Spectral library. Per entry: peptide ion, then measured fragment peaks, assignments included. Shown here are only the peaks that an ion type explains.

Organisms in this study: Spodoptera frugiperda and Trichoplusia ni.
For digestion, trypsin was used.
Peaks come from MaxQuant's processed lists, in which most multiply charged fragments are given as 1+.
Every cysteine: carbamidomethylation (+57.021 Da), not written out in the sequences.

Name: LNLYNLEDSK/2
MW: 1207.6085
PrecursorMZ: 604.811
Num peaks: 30
129.102 27 y1-H2O
130.086 11 y1-NH3
136.076 27 imm. Y
147.113 21 y1
200.139 34 a2
211.108 27 b2-NH3
215.138 5 internal-LE-CO
216.134 6 y2-H2O
228.134 100 b2
234.145 37 y2
243.133 4 internal-LE
245.075 11 internal-ED
249.160 8 internal-LY-CO
277.154 5 internal-LY
278.114 15 internal-YN
331.160 5 y3-H2O
341.219 9 b3
349.172 26 y3
357.178 5 internal-NLE
358.159 4 internal-LED
391.199 18 internal-NLY
460.204 10 y4-H2O
472.205 4 internal-NLED
478.215 20 y4
591.299 18 y5
688.316 9 y6-NH3
705.341 31 y6
868.405 36 y7
981.488 18 y8
1095.532 7 y9
P(correct): 99%

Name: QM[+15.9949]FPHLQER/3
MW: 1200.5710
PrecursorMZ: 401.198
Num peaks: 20
110.072 17 imm. H
120.081 100 imm. F
158.092 2 y1-NH3
175.119 11 y1
207.124 2 internal-PH-CO
223.156 2 internal-HL-CO
235.119 6 internal-PH
251.150 2 internal-HL
259.074 4 b2-NH3
304.161 3 y2
382.186 1 internal-FPH
405.157 2 b3-H2O
415.195 2 y3-NH3
432.221 11 y3
545.305 19 y4
639.272 2 b5-H2O
682.363 31 y5
779.416 17 y6
908.470 1 y7-H2O
926.486 2 y7
P(correct): 99%

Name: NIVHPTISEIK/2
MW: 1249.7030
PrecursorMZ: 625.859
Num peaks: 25
110.072 100 imm. H
129.102 67 y1-H2O
130.086 42 y1-NH3
147.113 69 y1
183.113 10 internal-IS-H2O
187.144 8 internal-TI-CO
197.129 8 internal-TI-H2O
199.107 8 internal-PT
200.139 68 a2
201.124 9 internal-IS
209.140 10 internal-VH-CO
215.139 11 internal-TI
228.134 45 b2
235.120 9 internal-HP
237.135 19 internal-VH
260.197 18 y2
327.203 14 b3
464.261 16 b4
476.272 7 y4
503.286 8 y9-H2O^2
528.268 13 internal-PTISE
787.456 62 y7
906.507 9 y8-H2O
924.517 19 y8
991.522 9 b9
P(correct): 99%

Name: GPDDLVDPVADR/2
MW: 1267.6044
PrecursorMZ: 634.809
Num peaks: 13
127.087 20 a2
155.082 16 b2
158.092 9 y1-NH3
175.119 57 y1
270.108 16 b3
272.135 7 y2-H2O
290.145 15 y2
328.114 14 internal-PDD
385.136 18 b4
557.305 100 y5
597.288 8 b6
672.332 15 y6
771.399 17 y7
P(correct): 99%

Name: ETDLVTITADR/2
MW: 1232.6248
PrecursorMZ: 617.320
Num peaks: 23
158.093 6 y1-NH3
173.092 5 internal-TA
175.119 61 y1
187.144 6 internal-TI-CO
201.123 14 internal-VT
203.102 9 a2
213.087 11 b2-H2O
215.139 7 internal-TI
229.118 9 internal-DL
231.097 5 b2
273.119 6 y2-NH3
328.113 22 b3-H2O
330.165 15 internal-TDL
346.124 22 b3
361.184 6 y3
441.197 12 b4-H2O
445.202 6 y4-NH3
462.231 24 y4
575.314 19 y5
676.362 100 y6
775.430 47 y7
888.513 10 y8
1003.540 16 y9
P(correct): 99%